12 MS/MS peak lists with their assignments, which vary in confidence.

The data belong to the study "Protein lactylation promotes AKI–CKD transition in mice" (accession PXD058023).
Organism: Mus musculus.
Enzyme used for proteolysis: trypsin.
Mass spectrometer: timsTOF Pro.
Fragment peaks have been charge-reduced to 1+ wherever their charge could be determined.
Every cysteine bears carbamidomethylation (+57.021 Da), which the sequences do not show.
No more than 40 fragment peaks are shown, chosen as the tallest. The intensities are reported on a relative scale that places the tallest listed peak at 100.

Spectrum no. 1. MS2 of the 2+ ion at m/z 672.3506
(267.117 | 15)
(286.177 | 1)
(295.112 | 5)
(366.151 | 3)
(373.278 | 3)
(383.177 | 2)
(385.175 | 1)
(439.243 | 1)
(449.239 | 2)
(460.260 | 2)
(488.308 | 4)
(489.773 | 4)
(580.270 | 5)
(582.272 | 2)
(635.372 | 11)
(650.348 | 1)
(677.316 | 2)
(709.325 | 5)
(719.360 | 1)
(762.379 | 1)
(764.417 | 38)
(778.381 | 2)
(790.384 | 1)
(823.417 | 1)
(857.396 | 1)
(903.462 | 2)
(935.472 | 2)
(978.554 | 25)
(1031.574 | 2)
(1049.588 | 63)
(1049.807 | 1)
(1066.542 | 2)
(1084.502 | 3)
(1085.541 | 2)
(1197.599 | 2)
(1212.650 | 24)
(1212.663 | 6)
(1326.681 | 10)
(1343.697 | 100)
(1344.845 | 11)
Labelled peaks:
- a2, 267.117
- int(AK[hydroxyisobutyryl]), 286.177
- b2, 295.112
- b3, 366.151
- y3, 373.278
- int(YAK[hydroxyisobutyryl]), 449.239
- y4, 488.308
- y7²⁺, 489.773
- b4, 580.270
- y5, 635.372
- b5, 709.325
- y6, 764.417
- y7, 978.554
- y8-H2O, 1031.574
- y8, 1049.588
- b8, 1084.502
- b9, 1197.599
- y9, 1212.650
- p, 1343.697
Possible sequences: {"MYAK[hydroxyisobutyryl]EFDLLK": "90%"}
Intensity explained: 85%
From protein: Flavin-containing monooxygenase 5 (Fmo5, P97872)
Position in protein: 94-103
Protein's organism: Mus musculus
Precursor neutral mass: 1342.687 Da

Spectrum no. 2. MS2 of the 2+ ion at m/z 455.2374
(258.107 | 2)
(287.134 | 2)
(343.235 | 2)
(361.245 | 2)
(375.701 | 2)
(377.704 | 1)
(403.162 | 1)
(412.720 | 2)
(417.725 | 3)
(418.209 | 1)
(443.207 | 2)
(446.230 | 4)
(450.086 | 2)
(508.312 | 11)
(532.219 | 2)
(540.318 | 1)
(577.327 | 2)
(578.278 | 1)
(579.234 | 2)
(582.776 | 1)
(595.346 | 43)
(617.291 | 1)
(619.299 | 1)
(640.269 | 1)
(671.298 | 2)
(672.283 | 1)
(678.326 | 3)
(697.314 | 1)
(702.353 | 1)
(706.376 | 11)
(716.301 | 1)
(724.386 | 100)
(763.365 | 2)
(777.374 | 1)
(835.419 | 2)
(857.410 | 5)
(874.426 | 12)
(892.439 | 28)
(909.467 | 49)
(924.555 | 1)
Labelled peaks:
- int(QE), 258.107
- a3, 287.134
- y2-H2O, 343.235
- y2, 361.245
- y6-H2O²⁺, 417.725
- y6-NH3²⁺, 418.209
- p-H2O²⁺, 446.230
- y3, 508.312
- y4-H2O, 577.327
- y4, 595.346
- y5-H2O, 706.376
- y5, 724.386
- b6, 763.365
- y6-NH3, 835.419
- p, 909.467
Possible sequences: {"GQESFK[hydroxyisobutyryl]K": "90%"}
Intensity explained: 75%
From protein: Nucleophosmin (Npm1, Q61937)
Position in protein: 222-228
Protein's organism: Mus musculus
Precursor neutral mass: 908.460 Da

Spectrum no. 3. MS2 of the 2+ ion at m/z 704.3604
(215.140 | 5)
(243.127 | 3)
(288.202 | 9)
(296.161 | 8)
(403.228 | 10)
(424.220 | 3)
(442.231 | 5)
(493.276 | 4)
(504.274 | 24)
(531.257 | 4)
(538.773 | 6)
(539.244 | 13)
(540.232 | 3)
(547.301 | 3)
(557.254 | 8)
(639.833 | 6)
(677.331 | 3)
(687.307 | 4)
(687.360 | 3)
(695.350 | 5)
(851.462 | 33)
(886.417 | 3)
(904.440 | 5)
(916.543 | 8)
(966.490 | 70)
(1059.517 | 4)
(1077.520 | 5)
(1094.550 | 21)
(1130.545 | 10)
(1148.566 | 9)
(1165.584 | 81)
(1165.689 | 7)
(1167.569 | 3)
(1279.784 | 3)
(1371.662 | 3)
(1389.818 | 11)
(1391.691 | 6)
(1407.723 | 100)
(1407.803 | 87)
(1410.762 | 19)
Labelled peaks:
- a2, 215.140
- y2, 288.202
- b3-H2O, 296.161
- y3, 403.228
- b4-H2O, 424.220
- b4, 442.231
- y4, 504.274
- y8-H2O²⁺, 538.773
- b5-H2O, 539.244
- b5-NH3, 540.232
- b5, 557.254
- y10²⁺, 639.833
- b6-NH3, 687.307
- y5-NH3, 687.360
- p-H2O²⁺, 695.350
- y6, 851.462
- b7-H2O, 886.417
- b7, 904.440
- y7, 966.490
- y8-NH3, 1077.520
- y8, 1094.550
- y9-NH3, 1148.566
- y9, 1165.584
Possible sequences: {"EIAQDFK[Lactyl]TDLR": "75%"}
Precursor neutral mass: 1406.706 Da

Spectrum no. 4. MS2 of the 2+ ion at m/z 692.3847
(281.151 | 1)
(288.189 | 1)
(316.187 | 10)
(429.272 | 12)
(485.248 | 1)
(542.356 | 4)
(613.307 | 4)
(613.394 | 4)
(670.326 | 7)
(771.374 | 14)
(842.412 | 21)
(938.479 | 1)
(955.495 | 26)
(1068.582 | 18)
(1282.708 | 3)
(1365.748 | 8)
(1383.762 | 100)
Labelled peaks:
- a2, 288.189
- b2, 316.187
- b3, 429.272
- y4, 485.248
- b4, 542.356
- y6, 613.307
- b5, 613.394
- y7, 670.326
- y8, 771.374
- y9, 842.412
- y10-NH3, 938.479
- y10, 955.495
- y11, 1068.582
- y12, 1282.708
- p, 1383.762
Possible sequences: {"TK[hydroxyisobutyryl]ILATGGASHNK": "90%"}
Intensity explained: 96%
From protein: Xylulose kinase (Xylb, Q3TNA1)
Position in protein: 449-461
Protein's organism: Mus musculus
Precursor neutral mass: 1382.755 Da

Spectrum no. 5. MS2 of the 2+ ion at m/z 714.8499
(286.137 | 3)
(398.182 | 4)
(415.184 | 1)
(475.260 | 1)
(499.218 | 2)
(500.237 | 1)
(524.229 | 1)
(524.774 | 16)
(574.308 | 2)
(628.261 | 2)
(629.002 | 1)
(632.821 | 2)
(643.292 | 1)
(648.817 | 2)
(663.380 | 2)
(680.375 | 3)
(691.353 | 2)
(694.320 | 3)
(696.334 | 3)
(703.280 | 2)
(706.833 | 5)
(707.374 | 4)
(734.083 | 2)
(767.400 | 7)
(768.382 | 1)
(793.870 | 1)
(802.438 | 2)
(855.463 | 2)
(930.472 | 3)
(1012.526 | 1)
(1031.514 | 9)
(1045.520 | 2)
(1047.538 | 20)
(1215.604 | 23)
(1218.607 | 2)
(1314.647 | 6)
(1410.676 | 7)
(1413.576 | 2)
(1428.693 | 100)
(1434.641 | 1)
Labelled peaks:
- b3, 398.182
- y9-H2O²⁺, 648.817
- y4, 680.375
- y5, 767.400
- y6, 930.472
- y7, 1031.514
- y9, 1314.647
- p, 1428.693
Possible sequences: {"NPWTYSK[hydroxyisobutyryl]QYR": "40%"}
Precursor neutral mass: 1427.685 Da

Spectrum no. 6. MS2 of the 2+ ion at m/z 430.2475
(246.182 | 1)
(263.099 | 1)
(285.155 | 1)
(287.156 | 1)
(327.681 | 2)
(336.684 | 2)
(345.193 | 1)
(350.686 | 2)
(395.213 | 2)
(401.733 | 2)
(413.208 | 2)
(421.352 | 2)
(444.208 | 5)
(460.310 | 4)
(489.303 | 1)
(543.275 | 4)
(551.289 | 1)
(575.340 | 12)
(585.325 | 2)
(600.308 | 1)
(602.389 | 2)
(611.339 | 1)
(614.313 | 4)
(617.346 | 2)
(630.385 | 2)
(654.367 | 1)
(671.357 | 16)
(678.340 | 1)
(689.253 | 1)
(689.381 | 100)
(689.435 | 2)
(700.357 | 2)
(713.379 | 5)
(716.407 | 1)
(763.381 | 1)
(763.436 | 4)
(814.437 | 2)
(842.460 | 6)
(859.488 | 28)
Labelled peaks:
- y2, 246.182
- b3, 285.155
- y5-NH3²⁺, 336.684
- y5²⁺, 345.193
- y6²⁺, 401.733
- int(NDK[hydroxyisobutyryl]), 444.208
- y3, 460.310
- int(NDK[hydroxyisobutyryl]V), 543.275
- y4, 575.340
- b5, 614.313
- y5, 689.381
- b6, 713.379
- p, 859.488
Possible sequences: {"GLNDK[hydroxyisobutyryl]VK": "90%"}
Intensity explained: 73%
From protein: Trifunctional enzyme subunit alpha, mitochondrial (Hadha, Q8BMS1)
Position in protein: 407-413
Protein's organism: Mus musculus
Precursor neutral mass: 858.480 Da

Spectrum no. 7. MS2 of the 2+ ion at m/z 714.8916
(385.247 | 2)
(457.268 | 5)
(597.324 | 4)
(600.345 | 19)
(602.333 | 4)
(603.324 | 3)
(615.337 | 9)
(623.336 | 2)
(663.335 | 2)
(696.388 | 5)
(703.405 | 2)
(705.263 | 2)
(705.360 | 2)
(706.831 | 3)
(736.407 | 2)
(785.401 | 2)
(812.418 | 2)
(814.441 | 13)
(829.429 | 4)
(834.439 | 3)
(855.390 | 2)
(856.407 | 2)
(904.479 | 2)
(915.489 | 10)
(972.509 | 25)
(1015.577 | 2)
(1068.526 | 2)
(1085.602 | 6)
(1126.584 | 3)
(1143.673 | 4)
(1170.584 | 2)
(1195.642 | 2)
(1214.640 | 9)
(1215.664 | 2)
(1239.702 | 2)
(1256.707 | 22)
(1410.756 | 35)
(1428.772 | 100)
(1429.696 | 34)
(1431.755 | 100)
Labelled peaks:
- b4, 457.268
- b6-H2O, 597.324
- y4, 600.345
- b6, 615.337
- b7-H2O, 696.388
- y6, 814.441
- b8, 829.429
- y7, 915.489
- y8, 972.509
- y9, 1085.602
- y10, 1214.640
- p, 1428.772
Possible sequences: {"LTELGTVDPK[hydroxyisobutyryl]NR": "90%"}
Intensity explained: 46%
From protein: Ras GTPase-activating-like protein IQGAP1 (Iqgap1, Q9JKF1)
Position in protein: 1466-1477
Protein's organism: Mus musculus
Precursor neutral mass: 1427.769 Da

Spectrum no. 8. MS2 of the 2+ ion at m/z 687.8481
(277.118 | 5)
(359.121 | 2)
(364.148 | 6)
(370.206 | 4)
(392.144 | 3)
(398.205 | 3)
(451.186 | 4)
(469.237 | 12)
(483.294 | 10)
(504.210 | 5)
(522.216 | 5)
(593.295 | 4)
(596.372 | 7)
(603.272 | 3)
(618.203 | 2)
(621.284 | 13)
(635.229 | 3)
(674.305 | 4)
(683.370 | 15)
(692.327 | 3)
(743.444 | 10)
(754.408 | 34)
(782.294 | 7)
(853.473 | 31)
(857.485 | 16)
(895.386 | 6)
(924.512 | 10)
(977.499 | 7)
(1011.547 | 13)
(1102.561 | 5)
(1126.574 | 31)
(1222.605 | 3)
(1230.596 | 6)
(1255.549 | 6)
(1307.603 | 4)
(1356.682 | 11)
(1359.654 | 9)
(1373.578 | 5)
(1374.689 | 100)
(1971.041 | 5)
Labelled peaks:
- b3, 364.148
- y3, 398.205
- b4, 451.186
- y4, 469.237
- b5-H2O, 504.210
- b5, 522.216
- a6, 593.295
- b6-H2O, 603.272
- b6, 621.284
- b7-H2O, 674.305
- y5, 683.370
- b7, 692.327
- y6, 754.408
- y7, 853.473
- y8, 924.512
- b9, 977.499
- y9, 1011.547
- y10, 1126.574
- p, 1374.689
Possible sequences: {"TFDSAVAK[hydroxyisobutyryl]ALEH": "90%"}
Intensity explained: 70%
From protein: MICOS complex subunit Mic60 (Immt, Q8CAQ8)
Position in protein: 443-454
Protein's organism: Mus musculus
Precursor neutral mass: 1373.682 Da
Specificity: one end was not made by the enzyme

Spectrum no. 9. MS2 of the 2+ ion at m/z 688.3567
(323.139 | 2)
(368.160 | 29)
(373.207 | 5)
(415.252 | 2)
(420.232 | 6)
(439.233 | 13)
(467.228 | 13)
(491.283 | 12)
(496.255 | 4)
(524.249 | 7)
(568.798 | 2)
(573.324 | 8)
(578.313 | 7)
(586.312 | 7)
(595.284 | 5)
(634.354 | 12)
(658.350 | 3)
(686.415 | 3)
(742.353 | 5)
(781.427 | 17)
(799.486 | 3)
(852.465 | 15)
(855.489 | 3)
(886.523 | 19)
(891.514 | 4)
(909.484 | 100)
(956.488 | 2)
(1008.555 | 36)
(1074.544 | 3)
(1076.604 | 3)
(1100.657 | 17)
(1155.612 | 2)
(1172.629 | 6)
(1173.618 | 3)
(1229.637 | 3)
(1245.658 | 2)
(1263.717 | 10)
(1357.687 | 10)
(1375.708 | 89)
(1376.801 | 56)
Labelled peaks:
- b3, 368.160
- y3, 420.232
- a4, 439.233
- b4, 467.228
- a5, 496.255
- b5, 524.249
- y9²⁺, 586.312
- b6, 595.284
- y4, 634.354
- b7, 742.353
- y5, 781.427
- y6, 852.465
- y7, 909.484
- b8, 956.488
- y8, 1008.555
- p, 1375.708
Possible sequences: {"FGYVGAFK[hydroxyisobutyryl]CLK": "90%"}
Intensity explained: 66%
Precursor neutral mass: 1374.699 Da
Specificity: one end was not made by the enzyme

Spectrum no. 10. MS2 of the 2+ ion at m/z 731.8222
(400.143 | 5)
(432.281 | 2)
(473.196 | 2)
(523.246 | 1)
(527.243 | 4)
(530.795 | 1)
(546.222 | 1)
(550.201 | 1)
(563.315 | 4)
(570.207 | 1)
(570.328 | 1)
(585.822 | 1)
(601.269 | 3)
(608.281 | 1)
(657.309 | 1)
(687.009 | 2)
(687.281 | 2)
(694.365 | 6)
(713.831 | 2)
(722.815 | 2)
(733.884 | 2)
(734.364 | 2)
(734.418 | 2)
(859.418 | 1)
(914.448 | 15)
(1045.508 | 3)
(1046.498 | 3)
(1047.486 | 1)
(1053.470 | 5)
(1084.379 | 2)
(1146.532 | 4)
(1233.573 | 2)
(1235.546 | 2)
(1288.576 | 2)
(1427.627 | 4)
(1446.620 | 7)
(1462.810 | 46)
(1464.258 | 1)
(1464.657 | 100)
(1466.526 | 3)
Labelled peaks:
- b4-H2O, 400.143
- y3, 432.281
- y8²⁺, 523.246
- y4, 563.315
- y10-H2O²⁺, 608.281
- y5, 694.365
- p-H2O²⁺, 722.815
- y7, 914.448
- b10-H2O, 1084.379
- y9, 1146.532
- y10, 1233.573
Possible sequences: {"DNSTMGYMMAK[hydroxyisobutyryl]K": "55%", "DNSTMGYMMAKK[hydroxyisobutyryl]": "35%"}
The site of the modification is ambiguous.
From protein: Heat shock protein HSP 90-beta (Hsp90ab1, P11499)
Position in protein: 613-624
Protein's organism: Mus musculus
Precursor neutral mass: 1461.630 Da

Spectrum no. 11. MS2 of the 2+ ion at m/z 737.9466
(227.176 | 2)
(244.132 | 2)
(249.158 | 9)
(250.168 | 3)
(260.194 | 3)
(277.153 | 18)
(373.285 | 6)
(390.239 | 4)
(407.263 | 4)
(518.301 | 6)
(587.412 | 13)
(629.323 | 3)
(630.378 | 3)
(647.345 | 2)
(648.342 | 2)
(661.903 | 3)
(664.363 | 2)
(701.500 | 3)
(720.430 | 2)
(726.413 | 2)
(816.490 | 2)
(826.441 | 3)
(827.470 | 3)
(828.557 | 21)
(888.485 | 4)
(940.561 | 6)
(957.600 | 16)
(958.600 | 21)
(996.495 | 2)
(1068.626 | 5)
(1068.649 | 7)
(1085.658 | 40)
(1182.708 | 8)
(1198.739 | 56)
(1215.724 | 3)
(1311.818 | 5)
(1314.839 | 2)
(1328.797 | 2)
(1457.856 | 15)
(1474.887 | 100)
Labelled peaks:
- int(LL), 227.176
- a2, 249.158
- y2, 260.194
- b2, 277.153
- y3, 373.285
- b3, 390.239
- b4, 518.301
- y4, 587.412
- b5-H2O, 629.323
- b5, 647.345
- y6, 828.557
- b7, 888.485
- y7-NH3, 940.561
- y7, 957.600
- y8-NH3, 1068.626
- y8, 1085.658
- y9, 1198.739
- y10, 1311.818
- b10, 1328.797
- p, 1474.887
Possible sequences: {"YLLQEQLK[hydroxyisobutyryl]IIK": "90%"}
Intensity explained: 78%
From protein: Lon protease homolog, mitochondrial (Lonp1, Q8CGK3)
Position in protein: 383-393
Protein's organism: Mus musculus
Precursor neutral mass: 1473.879 Da

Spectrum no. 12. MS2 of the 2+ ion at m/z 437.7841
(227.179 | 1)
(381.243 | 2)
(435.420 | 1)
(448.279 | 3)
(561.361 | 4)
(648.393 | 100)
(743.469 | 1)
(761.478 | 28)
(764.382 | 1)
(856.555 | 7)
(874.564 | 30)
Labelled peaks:
- y6²⁺, 381.243
- y3, 448.279
- y4, 561.361
- y5, 648.393
- y6-H2O, 743.469
- y6, 761.478
- p, 874.564
Possible sequences: {"ILSLK[hydroxyisobutyryl]SK": "80%"}
Precursor neutral mass: 873.554 Da